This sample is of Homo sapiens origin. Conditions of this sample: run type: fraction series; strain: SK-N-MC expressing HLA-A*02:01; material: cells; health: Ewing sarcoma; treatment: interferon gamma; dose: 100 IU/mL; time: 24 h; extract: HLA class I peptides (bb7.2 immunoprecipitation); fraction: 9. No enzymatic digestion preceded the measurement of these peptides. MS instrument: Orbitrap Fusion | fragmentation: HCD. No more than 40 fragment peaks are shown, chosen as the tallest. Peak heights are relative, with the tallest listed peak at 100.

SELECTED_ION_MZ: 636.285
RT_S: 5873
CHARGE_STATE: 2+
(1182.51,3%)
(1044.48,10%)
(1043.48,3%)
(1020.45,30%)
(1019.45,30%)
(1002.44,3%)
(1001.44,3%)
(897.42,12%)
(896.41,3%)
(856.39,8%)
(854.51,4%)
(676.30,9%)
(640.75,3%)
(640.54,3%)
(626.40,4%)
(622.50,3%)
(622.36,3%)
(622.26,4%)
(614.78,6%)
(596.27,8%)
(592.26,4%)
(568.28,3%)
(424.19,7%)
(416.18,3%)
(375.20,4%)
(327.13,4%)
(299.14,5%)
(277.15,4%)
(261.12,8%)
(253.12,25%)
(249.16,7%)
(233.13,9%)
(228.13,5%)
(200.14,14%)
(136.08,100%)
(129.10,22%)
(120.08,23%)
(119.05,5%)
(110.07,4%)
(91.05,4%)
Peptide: YLGDFPYYYA
How sure: 0.99
Alternatives: -
Calculated monoisotopic mass: 1270.5546 Da
Explained intensity: 71%
Backbone bonds with an ion: 5 of 9
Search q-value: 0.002
Protein match: Exostosin-1 (EXT1, Q16394)
Position in protein: 461-470
Protein's organism: Homo sapiens
Precursor neutral mass: 1270.555 Da
Ions assigned: {"120.08": "immonium F", "136.08": "immonium Y", "233.13": "internal-PY-CO", "249.16": "a(2)", "253.12": "y(2)", "261.12": "internal-PY", "277.15": "b(2)", "299.14": "internal-YY-CO", "327.13": "internal-YY", "416.18": "y(3)", "424.19": "internal-PYY", "568.28": "a(5)", "596.27": "b(5)", "676.30": "y(5)", "856.39": "b(7)", "1001.44": "b(8)-H2O", "1002.44": "b(8)-H2O M+1", "1019.45": "b(8)", "1020.45": "b(8) M+1", "1182.51": "b(9)"}